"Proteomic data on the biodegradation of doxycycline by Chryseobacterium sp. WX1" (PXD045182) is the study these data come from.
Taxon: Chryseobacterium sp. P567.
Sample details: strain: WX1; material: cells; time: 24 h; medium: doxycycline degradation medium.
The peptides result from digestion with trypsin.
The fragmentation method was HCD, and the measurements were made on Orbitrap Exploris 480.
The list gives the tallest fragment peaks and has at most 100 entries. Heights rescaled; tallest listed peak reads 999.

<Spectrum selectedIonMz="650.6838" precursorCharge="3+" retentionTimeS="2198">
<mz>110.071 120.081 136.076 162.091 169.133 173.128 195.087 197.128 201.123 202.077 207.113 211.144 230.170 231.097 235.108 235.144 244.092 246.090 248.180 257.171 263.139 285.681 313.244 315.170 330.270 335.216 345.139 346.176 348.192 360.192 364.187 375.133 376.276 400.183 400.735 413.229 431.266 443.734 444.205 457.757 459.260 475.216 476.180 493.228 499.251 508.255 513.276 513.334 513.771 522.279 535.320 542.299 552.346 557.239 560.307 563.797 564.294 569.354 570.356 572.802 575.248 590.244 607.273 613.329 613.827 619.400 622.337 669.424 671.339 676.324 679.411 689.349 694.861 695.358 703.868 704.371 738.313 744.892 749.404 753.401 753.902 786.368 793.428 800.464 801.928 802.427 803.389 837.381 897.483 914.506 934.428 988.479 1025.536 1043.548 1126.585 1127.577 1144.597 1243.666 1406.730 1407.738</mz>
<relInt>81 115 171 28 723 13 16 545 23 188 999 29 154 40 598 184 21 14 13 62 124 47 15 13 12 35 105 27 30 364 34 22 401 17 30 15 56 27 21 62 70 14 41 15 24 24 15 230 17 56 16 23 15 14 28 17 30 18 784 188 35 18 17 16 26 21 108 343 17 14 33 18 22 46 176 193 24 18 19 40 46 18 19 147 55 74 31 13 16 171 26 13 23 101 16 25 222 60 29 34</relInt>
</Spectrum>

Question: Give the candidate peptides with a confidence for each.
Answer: SFIPVYVTENMVGHK[+229.1629] [confident, 99%]

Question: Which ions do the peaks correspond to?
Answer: y(1)+ 376.276 | y(2)+ 513.334 | y(2)++ 257.171 | y(3)+ 570.356 | y(3)++ 285.681 | y(4)+ 669.424 | y(4)++ 335.216 | y(5)+ 800.464 | y(5)++ 400.735 | y(6)+ 914.506 | y(6)++ 457.757 | y(7)+ 1043.548 | y(7)++ 522.279 | y(8)+ 1144.597 | y(8)++ 572.802 | y(9)+ 1243.666 | y(9)++ 622.337 | y(10)+ 1406.730 | y(10)++ 703.868 | y(11)++ 753.401 | y(12)++ 801.928 | b(2)+ 235.108 | b(3)+ 348.192 | y(3)-H2O+ 552.346 | y(6)-NH3+ 897.483 | y(7)-H2O+ 1025.536 | y(7)-H2O++ 513.276 | y(7)-NH3++ 513.771 | y(8)-H2O+ 1126.585 | y(8)-NH3+ 1127.577 | y(8)-H2O++ 563.797 | y(8)-NH3++ 564.294 | y(9)-H2O++ 613.329 | y(9)-NH3++ 613.827 | y(10)-H2O++ 694.861 | y(10)-NH3++ 695.358 | y(11)-NH3++ 744.892 | a(2)+ 207.113 | int. PV-CO 169.133 | int. VT-CO 173.128 | int. GH 195.087 | int. PV 197.128 | int. VT 201.123 | int. IP 211.144 | int. TE 231.097 | int. VY-CO 235.144 | int. EN 244.092 | int. NM 246.090 | int. VY 263.139 | int. TEN 345.139 | int. YVT-H2O 346.176 | int. PVY 360.192 | int. YVT 364.187 | int. ENM 375.133 | int. PVYV 459.260 | int. TENM 476.180 | int. YVTE 493.228 | int. PVYVT 560.307 | int. PVYVTE 689.349 | imm H 110.071 | imm F 120.081 | imm Y 136.076 | whole tag 230.170 | y(10)++ isotope 704.371 | y(11)++ isotope 753.902 | y(12)++ isotope 802.427 | y(10)+ isotope 1407.738

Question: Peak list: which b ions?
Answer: b2 and b3.

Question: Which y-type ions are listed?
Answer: y1, y2, y3, y4, y5, y6, y7, y8, y9, y10, y11 and y12.

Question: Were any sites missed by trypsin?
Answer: No missed cleavages.